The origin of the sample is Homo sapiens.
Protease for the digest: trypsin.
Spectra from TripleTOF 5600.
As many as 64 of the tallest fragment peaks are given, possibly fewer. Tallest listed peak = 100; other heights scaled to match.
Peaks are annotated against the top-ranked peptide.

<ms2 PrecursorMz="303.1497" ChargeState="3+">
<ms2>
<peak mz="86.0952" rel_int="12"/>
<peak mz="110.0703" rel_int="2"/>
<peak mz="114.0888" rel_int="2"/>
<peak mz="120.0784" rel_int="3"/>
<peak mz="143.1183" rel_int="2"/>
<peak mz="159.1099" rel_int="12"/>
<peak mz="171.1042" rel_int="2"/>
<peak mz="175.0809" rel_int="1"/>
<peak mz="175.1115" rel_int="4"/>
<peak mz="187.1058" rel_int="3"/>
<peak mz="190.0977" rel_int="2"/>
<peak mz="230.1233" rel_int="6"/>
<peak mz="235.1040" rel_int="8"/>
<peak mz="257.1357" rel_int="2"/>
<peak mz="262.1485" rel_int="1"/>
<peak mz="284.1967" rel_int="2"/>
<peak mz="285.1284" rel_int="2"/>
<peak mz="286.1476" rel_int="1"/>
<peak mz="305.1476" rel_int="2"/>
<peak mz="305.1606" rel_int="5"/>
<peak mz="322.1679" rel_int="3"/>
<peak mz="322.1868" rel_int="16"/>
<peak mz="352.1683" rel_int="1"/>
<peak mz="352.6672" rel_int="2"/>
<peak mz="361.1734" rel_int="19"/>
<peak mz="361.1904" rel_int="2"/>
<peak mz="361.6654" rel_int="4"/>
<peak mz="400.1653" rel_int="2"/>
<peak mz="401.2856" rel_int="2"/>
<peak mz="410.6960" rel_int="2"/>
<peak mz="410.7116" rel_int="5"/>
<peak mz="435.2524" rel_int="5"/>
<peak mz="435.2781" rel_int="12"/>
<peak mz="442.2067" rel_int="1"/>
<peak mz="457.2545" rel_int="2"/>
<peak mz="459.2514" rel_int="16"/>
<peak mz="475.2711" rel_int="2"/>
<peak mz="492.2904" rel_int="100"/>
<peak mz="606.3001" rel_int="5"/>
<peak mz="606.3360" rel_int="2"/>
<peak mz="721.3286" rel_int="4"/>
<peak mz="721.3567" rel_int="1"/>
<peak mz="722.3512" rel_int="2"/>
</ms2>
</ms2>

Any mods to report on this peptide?
None.

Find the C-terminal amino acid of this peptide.
That is arginine (R).

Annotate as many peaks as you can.
322.1868	y2 +FR
459.2514	y3 +H
230.1233	y3^2+
721.3286	y5 +DF
361.1734	y5^2+
410.7116	y6^2+ +V
187.1058	b2 +SV
305.1606	y2-NH3
352.1683	y5-H2O^2+
352.6672	y5-NH3^2+
159.1099	a2
110.0703	immonium H
120.0784	immonium F

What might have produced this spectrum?
SVDFHFR
How sure: very likely, 90%

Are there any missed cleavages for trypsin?
None.